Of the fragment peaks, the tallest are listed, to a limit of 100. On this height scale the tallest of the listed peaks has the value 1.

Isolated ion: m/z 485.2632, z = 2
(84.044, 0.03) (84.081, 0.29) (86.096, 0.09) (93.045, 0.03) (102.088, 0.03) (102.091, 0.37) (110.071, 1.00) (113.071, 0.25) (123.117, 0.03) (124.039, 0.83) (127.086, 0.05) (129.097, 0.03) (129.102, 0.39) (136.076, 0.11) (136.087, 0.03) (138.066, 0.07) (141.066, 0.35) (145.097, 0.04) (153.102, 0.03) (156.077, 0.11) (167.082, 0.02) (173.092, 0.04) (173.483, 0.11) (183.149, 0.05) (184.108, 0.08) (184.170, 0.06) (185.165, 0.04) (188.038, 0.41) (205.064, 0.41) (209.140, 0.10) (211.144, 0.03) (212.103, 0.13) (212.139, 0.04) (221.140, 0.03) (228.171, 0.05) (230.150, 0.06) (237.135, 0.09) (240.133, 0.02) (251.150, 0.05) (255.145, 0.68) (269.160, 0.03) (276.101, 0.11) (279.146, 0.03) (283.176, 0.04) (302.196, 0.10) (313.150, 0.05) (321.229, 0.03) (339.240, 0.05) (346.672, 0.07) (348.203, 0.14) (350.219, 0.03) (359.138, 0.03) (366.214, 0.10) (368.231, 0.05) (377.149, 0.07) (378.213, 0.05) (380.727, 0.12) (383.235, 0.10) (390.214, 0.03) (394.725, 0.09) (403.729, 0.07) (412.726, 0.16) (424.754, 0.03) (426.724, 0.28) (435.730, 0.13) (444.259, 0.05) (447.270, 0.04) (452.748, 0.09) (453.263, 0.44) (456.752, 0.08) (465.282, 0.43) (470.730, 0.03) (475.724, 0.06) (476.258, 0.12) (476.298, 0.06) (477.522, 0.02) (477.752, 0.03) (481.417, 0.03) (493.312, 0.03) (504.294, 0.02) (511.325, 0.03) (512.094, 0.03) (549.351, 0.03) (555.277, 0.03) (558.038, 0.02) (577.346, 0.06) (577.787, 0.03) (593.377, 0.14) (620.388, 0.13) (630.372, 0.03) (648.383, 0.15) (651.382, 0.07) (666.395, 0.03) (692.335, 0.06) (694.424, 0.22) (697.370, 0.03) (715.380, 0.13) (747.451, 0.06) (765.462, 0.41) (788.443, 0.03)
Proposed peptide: GM[Oxidation]ATKPLHV
Conf.: confident
Alternatives: n/a
PTMs: oxidation on M2 | Theoretical neutral mass: 968.5113 Da | Precursor error: +0.5 ppm | Explained intensity: 52% | Cleavages seen: 8 of 8 | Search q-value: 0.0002 | Source protein: NGFI-A-binding protein 2 (NAB2, Q15742) | Residues: 88-96 | Order not fixed by the main ion series: none
Marked peaks:
ion	m/z
immonium K-17	84.081
immonium L/I	86.096
immonium H	110.071
b2-64	141.066
b2	205.064
b3-64	212.103
y2-18	237.135
y2	255.145
b3	276.101
b4-64	313.150
internal-KPL	339.240
internal-PLH	348.203
y3-18	350.219
b4-18	359.138
y3	368.231
b4	377.149
y7^2+	383.235
y8-64^2+	424.754
b8^2+	426.724
y4-18	447.270
precursor-64^2+	453.263
y8^2+	456.752
y4	465.282
precursor-18^2+	476.258
internal-KPLH	476.298
y5	593.377
b7-64	651.382
y6	694.424
b7-18	697.370
b7	715.380
y7-18	747.451
y7	765.462
b8-64	788.443

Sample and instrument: The sample was obtained from Homo sapiens. The sample: run type: fraction series; strain: SK-N-MC expressing HLA-A*02:01; material: cells; health: Ewing sarcoma; treatment: interferon gamma; dose: 100 IU/mL; time: 24 h; extract: HLA class I peptides (bb7.2 immunoprecipitation); fraction: 4. The peptides went into the measurement without being digested by a protease. For these measurements the instrument was Orbitrap Fusion and fragmentation was done by HCD.